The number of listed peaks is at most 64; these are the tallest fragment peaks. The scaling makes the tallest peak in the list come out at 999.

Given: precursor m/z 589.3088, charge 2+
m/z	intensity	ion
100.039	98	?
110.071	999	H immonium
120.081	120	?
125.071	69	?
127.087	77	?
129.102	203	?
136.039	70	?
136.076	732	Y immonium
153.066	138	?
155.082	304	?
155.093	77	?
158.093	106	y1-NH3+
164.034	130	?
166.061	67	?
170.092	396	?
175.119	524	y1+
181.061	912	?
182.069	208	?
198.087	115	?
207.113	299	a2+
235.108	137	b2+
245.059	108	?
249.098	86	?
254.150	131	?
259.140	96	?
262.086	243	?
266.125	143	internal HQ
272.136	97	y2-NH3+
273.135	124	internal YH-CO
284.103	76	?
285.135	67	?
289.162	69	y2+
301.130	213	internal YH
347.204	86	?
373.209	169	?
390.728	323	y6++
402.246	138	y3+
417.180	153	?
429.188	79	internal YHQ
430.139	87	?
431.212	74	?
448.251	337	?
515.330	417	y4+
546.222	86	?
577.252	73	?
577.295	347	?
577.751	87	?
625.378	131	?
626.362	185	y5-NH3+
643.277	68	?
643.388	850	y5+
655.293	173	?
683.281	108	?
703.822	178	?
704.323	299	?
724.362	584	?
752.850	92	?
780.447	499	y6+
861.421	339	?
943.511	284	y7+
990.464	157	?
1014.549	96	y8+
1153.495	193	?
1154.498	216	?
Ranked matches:
1. YAYHQLLNR	99%
Modified residues: none; Precursor mass error: -0.8 ppm; Share of listed intensity explained: 45%; Cleavages seen: 8 of 8; Neutral mass: 1176.603 Da; Termini: one end was not made by the enzyme; Stretches of unproven order: none

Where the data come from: Material from Scylla paramamosain was analysed. Label-free proteomics of mud crab gills to study responses to low (5 ppt) and high (33 ppt) salinity compared with 25 ppt control, after 6 hours and 10 days of exposure. Three individuals per group were sampled. The proteins were cleaved with trypsin. Data were collected with HCD fragmentation on Orbitrap Fusion Lumos.